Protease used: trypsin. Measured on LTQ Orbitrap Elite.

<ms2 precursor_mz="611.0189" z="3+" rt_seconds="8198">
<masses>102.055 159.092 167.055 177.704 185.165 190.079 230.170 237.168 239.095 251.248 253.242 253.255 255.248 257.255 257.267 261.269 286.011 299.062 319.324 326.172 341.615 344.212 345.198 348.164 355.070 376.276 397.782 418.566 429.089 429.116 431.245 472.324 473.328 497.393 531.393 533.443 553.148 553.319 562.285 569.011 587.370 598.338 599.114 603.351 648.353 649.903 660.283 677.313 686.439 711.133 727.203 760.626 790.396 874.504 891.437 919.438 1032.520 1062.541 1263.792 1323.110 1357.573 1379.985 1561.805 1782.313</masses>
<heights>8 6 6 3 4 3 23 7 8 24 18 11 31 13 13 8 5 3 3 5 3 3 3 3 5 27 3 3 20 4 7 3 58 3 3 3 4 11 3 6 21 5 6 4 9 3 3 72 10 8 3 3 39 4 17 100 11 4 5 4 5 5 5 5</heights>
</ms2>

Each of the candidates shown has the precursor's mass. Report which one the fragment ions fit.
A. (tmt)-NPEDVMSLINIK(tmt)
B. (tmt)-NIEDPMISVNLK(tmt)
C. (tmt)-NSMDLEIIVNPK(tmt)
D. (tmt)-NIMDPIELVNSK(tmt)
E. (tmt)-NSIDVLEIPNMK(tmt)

(tmt)-NSMDLEIIVNPK(tmt), choice C. The counts of b and y ions that match are 2 for A, 2 for B, 12 for C, 2 for D and 3 for E.

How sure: very strong
Fragment ions:
ion	m/z
imm(E)	102.055
cleaved tag	230.170
y2^2	237.168
b1	344.212
y1	376.276
b2	431.245
y2	473.328
b3	562.285
y3	587.370
b4-NH3	660.283
b4	677.313
y4	686.439
b5	790.396
b6	919.438
b7	1032.520